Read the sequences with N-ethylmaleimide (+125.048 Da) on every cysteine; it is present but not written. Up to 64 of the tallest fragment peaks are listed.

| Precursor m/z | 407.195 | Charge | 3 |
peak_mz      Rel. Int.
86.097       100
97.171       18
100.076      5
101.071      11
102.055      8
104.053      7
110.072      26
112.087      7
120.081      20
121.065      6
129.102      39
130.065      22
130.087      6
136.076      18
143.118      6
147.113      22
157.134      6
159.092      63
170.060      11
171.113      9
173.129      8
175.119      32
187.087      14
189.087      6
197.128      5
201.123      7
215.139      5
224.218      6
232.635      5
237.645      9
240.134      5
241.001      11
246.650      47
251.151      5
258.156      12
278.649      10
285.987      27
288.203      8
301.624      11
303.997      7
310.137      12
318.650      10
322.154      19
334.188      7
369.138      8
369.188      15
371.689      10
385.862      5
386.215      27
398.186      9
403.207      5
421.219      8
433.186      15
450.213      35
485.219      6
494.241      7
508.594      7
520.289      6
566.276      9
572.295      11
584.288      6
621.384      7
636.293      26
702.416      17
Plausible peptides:
1) M(+15.99)LHSVWQM(+15.99)R [firm, 99%]
Molecular formula: C52H82N16O14S2 | Calculated mass: 1218.5638 Da | Explained intensity: 51% | Bonds covered: 6 of 8 | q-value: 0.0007
Explained peaks:
| m/z | ion |
|---|---|
| 86.097 | immonium L/I |
| 159.092 | immonium W |
| 450.213 | y3 |
| 175.119 | y1 |
| 386.215 | y3-CH4SO |
| 636.293 | y4 |
| 110.072 | immonium H |
| 322.154 | y2 |
| 433.186 | y3-NH3 |
| 310.137 | y4-NH3++ |
| 258.156 | y2-CH4SO |
| 572.295 | y4-CH4SO |
| 101.071 | immonium Q |
| 318.650 | y4++ |
| 398.186 | b3 |
| 566.276 | b5-H2O |
| 421.219 | b4-CH4SO |
| 104.053 | immonium M |
| 334.188 | b3-CH4SO |
| 112.087 | immonium R-NH3 |
| 520.289 | b5-CH4SO |
| 584.288 | b5 |
| 485.219 | b4 |
| 251.151 | LH internal |
| 385.862 | precursor-CH4SO+++ |
| 197.128 | b2-CH4SO |

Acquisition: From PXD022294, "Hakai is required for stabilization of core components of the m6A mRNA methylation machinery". The sample analysed here came from Drosophila melanogaster. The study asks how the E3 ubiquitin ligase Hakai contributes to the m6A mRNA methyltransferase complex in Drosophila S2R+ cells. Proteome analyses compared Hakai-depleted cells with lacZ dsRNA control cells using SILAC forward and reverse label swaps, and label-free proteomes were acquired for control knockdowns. Experimental condition: strain: S2R+; material: cells; genotype: control knockdown (lacZ dsRNA). Cleaved with trypsin. Mass spectrometer Q Exactive Plus, fragmentation HCD.